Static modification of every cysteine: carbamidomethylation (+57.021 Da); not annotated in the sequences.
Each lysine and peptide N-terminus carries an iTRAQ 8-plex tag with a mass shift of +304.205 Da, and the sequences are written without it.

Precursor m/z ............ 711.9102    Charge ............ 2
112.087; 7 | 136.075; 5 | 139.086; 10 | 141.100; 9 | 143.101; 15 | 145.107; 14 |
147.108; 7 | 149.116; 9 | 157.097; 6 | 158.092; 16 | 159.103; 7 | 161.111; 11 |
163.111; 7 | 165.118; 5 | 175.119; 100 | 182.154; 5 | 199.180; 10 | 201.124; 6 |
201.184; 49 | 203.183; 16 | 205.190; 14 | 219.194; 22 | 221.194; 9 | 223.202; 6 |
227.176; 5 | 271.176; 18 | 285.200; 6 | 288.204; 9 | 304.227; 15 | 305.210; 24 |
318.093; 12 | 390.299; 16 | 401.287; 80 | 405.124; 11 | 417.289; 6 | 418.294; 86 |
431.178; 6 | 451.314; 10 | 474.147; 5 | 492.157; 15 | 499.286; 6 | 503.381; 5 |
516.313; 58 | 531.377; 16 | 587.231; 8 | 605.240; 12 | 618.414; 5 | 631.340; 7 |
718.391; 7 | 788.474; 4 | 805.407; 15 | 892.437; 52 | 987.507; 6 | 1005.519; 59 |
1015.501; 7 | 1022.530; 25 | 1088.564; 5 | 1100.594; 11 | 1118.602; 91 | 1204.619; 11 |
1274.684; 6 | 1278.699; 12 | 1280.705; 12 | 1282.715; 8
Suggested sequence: LISSSDDLLR
Chance of being right: 99%
Could also be: none close
Chemical formula: C54[13C]7H107N16[15N]O21
Calculated monoisotopic mass: 1421.8033 Da
Bonds covered: 8 of 9
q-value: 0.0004
From protein: t-SNARE coiled-coil homology domain-containing protein (PTTT1_LOCUS5710, A0A8J9TEC4)
Organism: Phaeodactylum tricornutum
Measured neutral mass: 1421.806 Da
Explained peaks: 112.087 Imm-R-NH3; 158.092 y(1)-NH3; 175.119 y(1); 199.180 internal LL-CO; 201.124 internal IS; 227.176 internal LL; 271.176 y(2)-NH3; 288.204 y(2); 305.210 cleaved tag; 318.093 internal SDD; 390.299 a(1); 401.287 y(3); 405.124 internal SSDD; 418.294 b(1); 431.178 internal SDDL; 499.286 y(4)-NH3; 503.381 a(2); 516.313 y(4); 531.377 b(2); 618.414 b(3); 631.340 y(5); 805.407 y(7); 892.437 y(8); 987.507 y(9)-H2O; 1005.519 y(9); 1022.530 b(7)

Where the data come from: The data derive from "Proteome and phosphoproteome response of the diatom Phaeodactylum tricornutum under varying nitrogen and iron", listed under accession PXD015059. The origin of the sample is Phaeodactylum tricornutum. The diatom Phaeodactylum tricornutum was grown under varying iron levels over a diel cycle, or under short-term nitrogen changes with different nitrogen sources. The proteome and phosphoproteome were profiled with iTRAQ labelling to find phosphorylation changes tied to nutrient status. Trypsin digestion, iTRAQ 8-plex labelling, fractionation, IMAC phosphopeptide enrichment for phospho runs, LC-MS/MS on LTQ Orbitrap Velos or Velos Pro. Experimental condition: material: cells. Enzymatic digestion was performed using trypsin. Instrument for these spectra: LTQ Orbitrap Velos.